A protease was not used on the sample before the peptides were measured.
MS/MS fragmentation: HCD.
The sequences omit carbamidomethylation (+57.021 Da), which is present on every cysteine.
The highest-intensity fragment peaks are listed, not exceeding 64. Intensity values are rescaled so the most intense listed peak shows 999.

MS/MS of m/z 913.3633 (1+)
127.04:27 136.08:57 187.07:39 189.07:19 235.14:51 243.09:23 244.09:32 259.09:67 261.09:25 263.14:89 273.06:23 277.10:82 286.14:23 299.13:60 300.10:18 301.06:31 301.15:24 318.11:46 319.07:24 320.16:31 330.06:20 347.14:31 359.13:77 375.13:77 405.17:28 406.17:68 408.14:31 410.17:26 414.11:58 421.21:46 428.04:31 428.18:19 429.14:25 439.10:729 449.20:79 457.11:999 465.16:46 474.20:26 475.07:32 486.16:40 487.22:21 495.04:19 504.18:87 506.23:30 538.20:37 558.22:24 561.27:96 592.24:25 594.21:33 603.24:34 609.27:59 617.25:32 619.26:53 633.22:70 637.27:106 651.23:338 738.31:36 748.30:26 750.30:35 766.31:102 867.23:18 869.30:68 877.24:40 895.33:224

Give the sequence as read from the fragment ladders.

Since the precursor at m/z 913.3633 has charge 1+, its neutral mass is 912.356 Da.

y series from the C-terminal end, starting value H2O + H+ (19.018):
y2 277.10: +258.08 = tentatively E + E
y3 408.14: +131.04 = M
y4 465.16: +57.02 = G
y5 594.21: +129.05 = E
y6 651.23: +57.02 = G
y7 750.30: +99.07 = V
Last y ion to whole peptide (MH+): 163.06 = Y

b series from the N-terminal end, starting value H+ (1.007):
b2 263.14: +262.13 = a gap consistent with V + Y
b3 320.16: +57.02 = G
b4 449.20: +129.04 = E
b5 506.23: +57.03 = G
b6 637.27: +131.04 = M
b7 766.31: +129.04 = E
Gap between the last b ion and the whole peptide (MH+, less water): 129.04 = E

The spectrum is assigned to YVGEGMEE, calculated mass 912.353 Da.

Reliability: secure
Assignments: 136.08: immonium Y; 235.14: a2; 244.09: int. GEG; 259.09: y2-H2O; 263.14: b2; 277.10: y2; 286.14: int. VGE; 300.10: int. EGM-H2O; 318.11: int. EGM; 320.16: b3; 375.13: int. GEGM; 408.14: y3; 421.21: a4; 449.20: b4; 465.16: y4; 506.23: b5; 594.21: y5; 609.27: a6; 619.26: b6-H2O; 633.22: y6-H2O; 637.27: b6; 651.23: y6; 738.31: a7; 748.30: b7-H2O; 750.30: y7; 766.31: b7